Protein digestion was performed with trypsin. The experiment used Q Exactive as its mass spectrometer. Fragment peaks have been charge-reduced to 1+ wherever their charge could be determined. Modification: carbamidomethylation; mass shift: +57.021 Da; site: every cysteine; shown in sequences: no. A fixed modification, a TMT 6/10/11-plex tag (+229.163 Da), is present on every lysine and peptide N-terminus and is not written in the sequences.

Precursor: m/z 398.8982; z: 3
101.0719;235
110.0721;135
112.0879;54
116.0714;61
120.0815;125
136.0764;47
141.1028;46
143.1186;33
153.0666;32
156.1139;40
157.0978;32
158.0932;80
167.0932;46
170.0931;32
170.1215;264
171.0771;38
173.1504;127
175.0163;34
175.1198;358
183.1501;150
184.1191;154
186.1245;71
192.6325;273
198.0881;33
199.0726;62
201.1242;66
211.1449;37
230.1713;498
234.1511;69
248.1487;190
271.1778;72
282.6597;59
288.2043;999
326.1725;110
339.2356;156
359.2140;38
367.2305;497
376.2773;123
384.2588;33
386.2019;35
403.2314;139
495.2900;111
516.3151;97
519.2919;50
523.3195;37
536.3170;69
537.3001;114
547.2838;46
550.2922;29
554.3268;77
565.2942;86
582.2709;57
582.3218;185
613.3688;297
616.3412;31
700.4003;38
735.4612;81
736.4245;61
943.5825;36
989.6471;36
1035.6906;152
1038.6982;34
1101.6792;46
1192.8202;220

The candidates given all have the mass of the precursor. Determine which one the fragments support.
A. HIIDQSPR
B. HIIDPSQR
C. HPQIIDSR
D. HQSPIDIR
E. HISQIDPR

Option D, HQSPIDIR.

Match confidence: almost certain
Peaks accounted for: [(101.0719, "imm. Q"), (110.0721, "imm. H"), (112.0879, "imm. R-NH3"), (158.0932, "y1-NH3"), (175.1198, "y1"), (183.1501, "internal-PI-CO"), (184.1191, "b1²⁺"), (211.1449, "internal-PI"), (230.1713, "whole tag"), (248.1487, "b2²⁺"), (271.1778, "y2-NH3"), (282.6597, "b3-H2O²⁺"), (288.2043, "y2"), (326.1725, "internal-PID"), (339.2356, "a1"), (367.2305, "b1"), (386.2019, "y3-NH3"), (403.2314, "y3"), (495.2900, "b2"), (516.3151, "y4"), (554.3268, "a3"), (565.2942, "b3-NH3"), (582.3218, "b3"), (613.3688, "y5"), (700.4003, "y6")]